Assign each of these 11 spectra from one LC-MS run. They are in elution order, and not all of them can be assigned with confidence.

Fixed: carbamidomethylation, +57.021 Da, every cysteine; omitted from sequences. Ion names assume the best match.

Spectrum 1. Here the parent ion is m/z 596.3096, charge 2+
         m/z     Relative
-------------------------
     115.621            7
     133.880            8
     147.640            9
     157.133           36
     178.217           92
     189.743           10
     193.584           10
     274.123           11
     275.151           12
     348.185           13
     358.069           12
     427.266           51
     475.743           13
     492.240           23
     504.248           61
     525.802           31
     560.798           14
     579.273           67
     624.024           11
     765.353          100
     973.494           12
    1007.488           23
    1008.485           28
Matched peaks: 348.185 = y4+, 492.240 = y6+ +SG, 579.273 = y7+ +S, 765.353 = y8+ +W, 1007.488 = y9+ +K[GG], 504.248 = y9++, 427.266 = b3+ +ALK[GG], 157.133 = a2+, 1008.485 = y9+ iso1
Peptide call: ALK[GG]WSSGGSGK
Reliability: 99%
Modifications: a diglycine remnant of ubiquitin on K3
Molecular formula: C51H82N16O17
Intensity explained: 61%
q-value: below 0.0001

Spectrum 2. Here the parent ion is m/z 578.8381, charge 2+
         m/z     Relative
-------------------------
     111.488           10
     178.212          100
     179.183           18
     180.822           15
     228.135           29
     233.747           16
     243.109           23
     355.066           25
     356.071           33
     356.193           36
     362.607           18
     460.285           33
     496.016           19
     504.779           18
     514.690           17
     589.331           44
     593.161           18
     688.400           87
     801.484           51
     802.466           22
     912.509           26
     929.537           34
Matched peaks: 460.285 = y3+ +AK[GG]K, 589.331 = y4+ +E, 688.400 = y5+ +V, 801.484 = y6+ +L, 929.537 = y7+ +Q, 228.135 = b2+ +LN, 356.193 = b3+ +Q, 912.509 = y7-NH3+, 243.109 = internal-NQ
Peptide call: LNQLVEAK[GG]K
Reliability: 55%
Competing matches: LNQLVEAKK[GG] [45%]

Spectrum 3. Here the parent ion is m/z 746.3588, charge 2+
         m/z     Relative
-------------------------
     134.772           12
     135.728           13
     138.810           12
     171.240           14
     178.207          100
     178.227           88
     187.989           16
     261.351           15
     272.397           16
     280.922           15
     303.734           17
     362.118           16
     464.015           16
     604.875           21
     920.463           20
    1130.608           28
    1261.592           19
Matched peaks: 920.463 = y7+, 1130.608 = y9+ +PL, 362.118 = b3+ +CSN
Peptide call: CSNPLDTSVK[GG]EK
Reliability: 50%
Competing matches: CSNPLDTSVKEK[GG] [5%]

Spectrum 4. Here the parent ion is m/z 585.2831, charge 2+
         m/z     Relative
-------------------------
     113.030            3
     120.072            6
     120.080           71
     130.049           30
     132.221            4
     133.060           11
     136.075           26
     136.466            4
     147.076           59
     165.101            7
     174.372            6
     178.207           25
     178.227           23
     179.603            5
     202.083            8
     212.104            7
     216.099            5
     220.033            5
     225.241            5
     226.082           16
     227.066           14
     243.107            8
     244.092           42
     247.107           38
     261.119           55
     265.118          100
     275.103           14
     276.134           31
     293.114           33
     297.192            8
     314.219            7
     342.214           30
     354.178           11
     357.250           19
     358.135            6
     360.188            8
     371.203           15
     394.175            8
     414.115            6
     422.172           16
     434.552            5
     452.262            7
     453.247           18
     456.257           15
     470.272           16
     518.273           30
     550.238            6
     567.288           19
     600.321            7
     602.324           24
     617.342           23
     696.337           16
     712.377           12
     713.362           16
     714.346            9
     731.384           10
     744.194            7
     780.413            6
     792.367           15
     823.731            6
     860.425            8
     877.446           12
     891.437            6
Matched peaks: 147.076 = y1+ +Q, 261.119 = y2+ +N, 360.188 = y3+ +V, 602.324 = y4+ +K[GG], 877.446 = y6+ +FQ, 293.114 = b2+ +EY, 130.049 = y1-NH3+, 243.107 = y2-H2O+, 244.092 = y2-NH3+, 713.362 = y5-NH3+, 860.425 = y6-NH3+, 275.103 = b2-H2O+, 422.172 = b3-H2O+, 792.367 = b5-H2O+, 891.437 = b6-H2O+, 265.118 = a2+, 276.134 = internal-FQ, 314.219 = internal-K[GG]V-CO, 342.214 = internal-K[GG]V, 371.203 = internal-QK[GG], 456.257 = internal-K[GG]VN, 470.272 = internal-QK[GG]V, 518.273 = internal-FQK[GG], 617.342 = internal-FQK[GG]V, 120.080 = immonium F, 136.075 = immonium Y
Peptide call: EYFQK[GG]VNQ
Reliability: 99%
Modifications: a diglycine remnant of ubiquitin on K5
Molecular formula: C52H76N14O17
Intensity explained: 65%
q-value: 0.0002

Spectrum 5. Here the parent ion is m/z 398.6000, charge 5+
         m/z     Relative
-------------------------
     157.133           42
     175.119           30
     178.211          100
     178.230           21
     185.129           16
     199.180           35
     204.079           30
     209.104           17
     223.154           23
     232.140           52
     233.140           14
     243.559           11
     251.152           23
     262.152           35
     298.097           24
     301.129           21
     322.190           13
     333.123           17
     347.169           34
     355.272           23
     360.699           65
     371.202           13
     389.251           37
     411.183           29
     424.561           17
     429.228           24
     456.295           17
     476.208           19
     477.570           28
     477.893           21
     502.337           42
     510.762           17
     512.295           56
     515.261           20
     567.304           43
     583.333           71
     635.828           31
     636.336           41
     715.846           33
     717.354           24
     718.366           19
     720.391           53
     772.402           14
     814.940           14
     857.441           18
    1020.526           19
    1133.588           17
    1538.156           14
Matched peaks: 175.119 = y1+ +R, 262.152 = y2+ +S, 512.295 = y4+ +LH, 583.333 = y5+ +A, 720.391 = y6+ +H, 360.699 = y6++, 857.441 = y7+ +H, 429.228 = y7++, 1020.526 = y8+ +Y, 510.762 = y8++, 1133.588 = y9+ +I, 567.304 = y9++, 635.828 = y10++ +H, 715.846 = y11++ +C, 477.570 = y11+++, 515.261 = y12+++ +L, 333.123 = b3+ +TCA, 157.133 = internal-AI-CO, 185.129 = internal-AI, 209.104 = internal-HA, 223.154 = internal-HI-CO, 251.152 = internal-HI, 298.097 = internal-CH, 301.129 = internal-YH, 322.190 = internal-HAL, 411.183 = internal-LCH
Peptide call: TCAILCHIYHHALHSR
Reliability: 99%
Modifications: only the fixed ones
Molecular formula: C86H133N29O22S2
Intensity explained: 56%
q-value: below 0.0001

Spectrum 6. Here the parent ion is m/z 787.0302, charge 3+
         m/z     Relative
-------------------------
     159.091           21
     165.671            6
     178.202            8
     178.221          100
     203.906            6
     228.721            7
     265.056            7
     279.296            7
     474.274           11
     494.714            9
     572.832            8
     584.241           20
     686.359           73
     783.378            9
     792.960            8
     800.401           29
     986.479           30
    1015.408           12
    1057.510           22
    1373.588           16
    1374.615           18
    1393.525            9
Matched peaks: 474.274 = y3+ +GK[GG]R, 686.359 = y5+ +PD, 800.401 = y6+ +N, 986.479 = y7+ +W, 1057.510 = y8+ +A, 1015.408 = b9+, 1373.588 = b13+, 783.378 = y6-NH3+, 159.091 = immonium W
Peptide call: MSQSHEDSLTSVAWNPDGK[GG]R
Reliability: 90%
Modifications: a diglycine remnant of ubiquitin on K19
Molecular formula: C97H151N31O36S
Intensity explained: 51%
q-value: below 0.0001

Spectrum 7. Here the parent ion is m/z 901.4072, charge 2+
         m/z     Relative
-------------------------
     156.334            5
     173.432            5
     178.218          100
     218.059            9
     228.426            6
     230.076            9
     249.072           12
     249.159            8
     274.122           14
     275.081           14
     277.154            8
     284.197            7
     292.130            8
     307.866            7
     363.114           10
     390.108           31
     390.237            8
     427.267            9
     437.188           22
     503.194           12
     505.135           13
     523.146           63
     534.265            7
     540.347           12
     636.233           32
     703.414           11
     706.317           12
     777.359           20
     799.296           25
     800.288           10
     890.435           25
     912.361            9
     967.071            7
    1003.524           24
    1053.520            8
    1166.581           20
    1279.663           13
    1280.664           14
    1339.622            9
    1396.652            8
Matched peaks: 249.072 = y2+ +DD, 363.114 = y4+ +GG, 523.146 = y5+ +C, 636.233 = y6+ +L, 799.296 = y7+ +Y, 706.317 = b5+, 777.359 = b6+ +A, 890.435 = b7+ +L, 1003.524 = b8+ +L, 1166.581 = b9+ +Y, 1279.663 = b10+ +L, 505.135 = y5-H2O+, 218.059 = internal-CG, 230.076 = internal-GGD, 249.159 = internal-LY-CO, 274.122 = internal-LC, 275.081 = internal-CGG, 277.154 = internal-LY, 292.130 = internal-YQ, 390.108 = internal-CGGD, 390.237 = internal-LLY, 427.267 = internal-K[GG]AL, 437.188 = internal-YLC, 534.265 = internal-YQK[GG], 540.347 = internal-K[GG]ALL, 1280.664 = b10+ iso1
Peptide call: GDYQK[GG]ALLYLCGGDD
Reliability: 99%
Modifications: a diglycine remnant of ubiquitin on K5
Molecular formula: C77H116N20O28S
Intensity explained: 68%
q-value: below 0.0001

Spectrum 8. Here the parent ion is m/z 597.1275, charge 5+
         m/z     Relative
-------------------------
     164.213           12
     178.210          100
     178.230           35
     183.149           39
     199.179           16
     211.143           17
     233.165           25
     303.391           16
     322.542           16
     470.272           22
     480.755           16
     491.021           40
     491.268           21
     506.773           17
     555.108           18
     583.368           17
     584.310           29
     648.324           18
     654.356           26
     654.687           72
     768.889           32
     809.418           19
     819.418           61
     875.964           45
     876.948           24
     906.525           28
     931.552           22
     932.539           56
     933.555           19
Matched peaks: 648.324 = y11++, 768.889 = y14++ +GAI, 819.418 = y15++ +T, 875.964 = y16++ +L, 584.310 = y16+++, 654.356 = y18+++ +PL, 809.418 = b7+, 470.272 = y4-H2O+
Peptide call: [Gln->pyro-Glu]-QDLVK[GG]AGVLPLLTGAITHHGHHTDVVR
Reliability: 60%

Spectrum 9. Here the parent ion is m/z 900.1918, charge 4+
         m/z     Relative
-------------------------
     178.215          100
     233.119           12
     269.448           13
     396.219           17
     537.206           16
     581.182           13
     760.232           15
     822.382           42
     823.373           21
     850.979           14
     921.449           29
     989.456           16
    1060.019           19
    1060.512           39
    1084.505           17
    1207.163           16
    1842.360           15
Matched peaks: 537.206 = y4+, 822.382 = y7+ +ATL, 921.449 = y8+ +V, 1084.505 = y9+ +Y, 1060.019 = b17++, 1060.512 = b17++ iso1
Peptide call: ISIFNEHK[GG]SYVQGVTWDPLGQYVATLSCDR
Reliability: 60%

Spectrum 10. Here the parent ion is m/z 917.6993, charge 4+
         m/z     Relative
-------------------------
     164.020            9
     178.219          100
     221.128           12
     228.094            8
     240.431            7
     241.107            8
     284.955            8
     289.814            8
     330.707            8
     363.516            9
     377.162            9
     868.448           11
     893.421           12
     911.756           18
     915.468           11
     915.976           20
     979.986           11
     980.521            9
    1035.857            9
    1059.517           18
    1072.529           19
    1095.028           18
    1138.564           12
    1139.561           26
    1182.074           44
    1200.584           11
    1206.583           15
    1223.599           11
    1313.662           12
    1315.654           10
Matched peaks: 868.448 = y7+, 1072.529 = y9+ +GF, 1200.584 = y10+ +Q, 1313.662 = y11+ +L, 915.468 = y16++, 1059.517 = y18++ +CQ, 1095.028 = y19++ +A, 1138.564 = y20++ +S, 1182.074 = y21++ +S, 893.421 = b6+, 1206.583 = b9+ +IEA, 221.128 = a2+, 915.976 = y16++ iso1
Peptide call: TFEK[GG]CIIEAVSSACQSQTSILQGFSYSDLRK
Reliability: 90%
Modifications: a diglycine remnant of ubiquitin on K4
Molecular formula: C157H251N43O54S2
Intensity explained: 44%
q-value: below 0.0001

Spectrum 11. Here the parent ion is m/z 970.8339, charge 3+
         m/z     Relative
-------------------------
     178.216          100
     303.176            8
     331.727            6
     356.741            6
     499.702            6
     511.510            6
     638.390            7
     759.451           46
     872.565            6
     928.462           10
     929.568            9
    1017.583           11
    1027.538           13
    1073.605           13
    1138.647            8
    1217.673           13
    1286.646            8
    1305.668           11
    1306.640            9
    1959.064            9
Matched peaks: 303.176 = y2+ +QR, 759.451 = y6+, 929.568 = y8+ +GL, 1073.605 = y10+ +GS, 1217.673 = y12+ +GS, 928.462 = b7+, 1027.538 = b8+ +V
Peptide call: DK[GG]TLQDLVYDLSTSGSGSGLPLFVQR
Reliability: 90%
Modifications: a diglycine remnant of ubiquitin on K2
Molecular formula: C127H204N34O44
Intensity explained: 37%
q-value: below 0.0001

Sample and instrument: Source organism: Homo sapiens. The sample: strain: HEK293T; material: cells; genotype: mysterin RZ finger mutant (H4509A) overexpression; extract: K-ε-GG ubiquitin remnant peptide enrichment. Proteins were proteolysed with trypsin. Instrument: Orbitrap Fusion Lumos (fragmentation by HCD).